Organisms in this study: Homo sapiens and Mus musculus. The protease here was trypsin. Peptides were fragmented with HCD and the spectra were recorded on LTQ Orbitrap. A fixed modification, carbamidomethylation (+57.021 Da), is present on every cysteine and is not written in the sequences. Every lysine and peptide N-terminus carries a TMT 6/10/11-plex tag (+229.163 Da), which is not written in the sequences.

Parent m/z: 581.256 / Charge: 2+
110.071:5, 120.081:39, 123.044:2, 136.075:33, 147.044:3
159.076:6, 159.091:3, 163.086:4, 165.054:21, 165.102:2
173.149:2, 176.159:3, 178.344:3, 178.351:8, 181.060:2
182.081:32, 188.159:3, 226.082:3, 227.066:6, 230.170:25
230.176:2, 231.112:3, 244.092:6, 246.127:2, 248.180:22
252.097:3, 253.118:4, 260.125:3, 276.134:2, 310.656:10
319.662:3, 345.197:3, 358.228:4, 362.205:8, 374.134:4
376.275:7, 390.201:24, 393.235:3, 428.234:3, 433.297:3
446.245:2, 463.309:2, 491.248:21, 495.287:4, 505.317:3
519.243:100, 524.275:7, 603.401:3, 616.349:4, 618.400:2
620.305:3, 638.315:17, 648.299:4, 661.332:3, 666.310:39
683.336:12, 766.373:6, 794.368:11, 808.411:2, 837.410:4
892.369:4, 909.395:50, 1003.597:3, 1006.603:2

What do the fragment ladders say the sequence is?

The precursor is at m/z 581.256, its charge is 2+, and its neutral mass is 1160.497 Da.

Start at 1.007 (a proton) and follow the b series from the N-terminus:
b1 390.201: +389.194 = C(+57.02) with the terminal +229.16
b2 519.243: +129.042 = E
b3 666.310: +147.067 = F
b4 794.368: +128.058 = Q
b5 909.395: +115.027 = D
Taking water and the last b ion from MH+ leaves 234.10 = perhaps A + Y, or F + S, or H + P (order unknown)

Partial sequence: CEFQD<gap 234.10>.

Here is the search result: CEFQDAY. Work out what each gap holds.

AY weighs 234.100, for the gap of 234.10.
Its calculated mass is 1160.501 Da, and the precursor gives 1160.497.

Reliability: 0.98
What each peak is: b2 (519.243); b5 (909.395); b3 (666.310); Imm-F (120.081); Imm-Y (136.075); y1 (182.081); tag ion (230.170); b1 (390.201); a2 (491.248); a3 (638.315); b4 (794.368); a1 (362.205); internal QD (244.092); a4 (766.373); b5-NH3 (892.369); y2 (253.118); b3-H2O (648.299); internal FQ (276.134)